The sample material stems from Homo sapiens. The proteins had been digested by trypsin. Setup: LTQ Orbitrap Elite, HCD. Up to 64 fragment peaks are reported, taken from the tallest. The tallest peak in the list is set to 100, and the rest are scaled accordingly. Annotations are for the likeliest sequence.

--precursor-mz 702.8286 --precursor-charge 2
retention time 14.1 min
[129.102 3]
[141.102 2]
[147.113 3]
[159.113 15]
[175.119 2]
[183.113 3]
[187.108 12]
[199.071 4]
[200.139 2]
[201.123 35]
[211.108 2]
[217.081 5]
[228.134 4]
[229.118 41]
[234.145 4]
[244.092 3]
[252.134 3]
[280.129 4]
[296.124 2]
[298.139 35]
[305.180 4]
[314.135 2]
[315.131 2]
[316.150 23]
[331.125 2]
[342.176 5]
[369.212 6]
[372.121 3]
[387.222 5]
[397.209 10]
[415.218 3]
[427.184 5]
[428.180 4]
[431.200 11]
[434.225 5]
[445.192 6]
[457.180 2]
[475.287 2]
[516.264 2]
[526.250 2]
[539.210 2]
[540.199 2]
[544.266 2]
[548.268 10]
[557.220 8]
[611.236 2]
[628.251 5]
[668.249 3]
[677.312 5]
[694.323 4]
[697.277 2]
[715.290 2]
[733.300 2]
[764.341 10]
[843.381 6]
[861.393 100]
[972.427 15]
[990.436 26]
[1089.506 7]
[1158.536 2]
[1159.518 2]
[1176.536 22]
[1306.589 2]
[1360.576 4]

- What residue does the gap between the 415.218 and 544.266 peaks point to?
  Between the peaks lies a gap of 129.048, matching glutamate (E), for which the residue mass is 129.043.

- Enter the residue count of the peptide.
  Length: 13 residues.

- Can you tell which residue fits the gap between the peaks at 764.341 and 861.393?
  The spacing comes out at 97.052. That corresponds to proline (P), residue mass 97.053.

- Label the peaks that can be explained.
  129.102	y_1-18
147.113	y_1
159.113	int. SV-28
187.108	int. SV
199.071	int. ES-18
201.123	a_2
211.108	b_2-18
217.081	int. ES
229.118	b_2
234.145	y_2
244.092	int. EN
296.124	int. EPS-18
298.139	b_3-18
305.180	y_3
314.135	int. EPS
315.131	int. NEA
316.150	b_3
331.125	int. SEN
387.222	a_4
397.209	b_4-18
415.218	b_4
428.180	int. PSEN
431.200	y_8^2+
434.225	y_4
445.192	int. ESVE
516.264	a_5
526.250	b_5-18
544.266	b_5
548.268	y_5
557.220	int. PSENE
677.312	y_6
764.341	y_7
843.381	y_8-18
861.393	y_8
972.427	y_9-18
990.436	y_9
1089.506	y_10
1158.536	y_11-18
1159.518	y_11-17
1176.536	y_11

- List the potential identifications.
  {"VESVEPSENEASK": "99%"}

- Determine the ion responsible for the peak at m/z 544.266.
  m/z 544.266: b_5, the first 5 residues (VESVE), charge 1+.

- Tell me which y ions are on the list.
  y1, y2, y3, y4, y5, y6, y7, y8, y9, y10 and y11.

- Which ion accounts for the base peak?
  m/z 861.393 is labelled y_8, which refers to the last 8 residues (PSENEASK), charge 1+.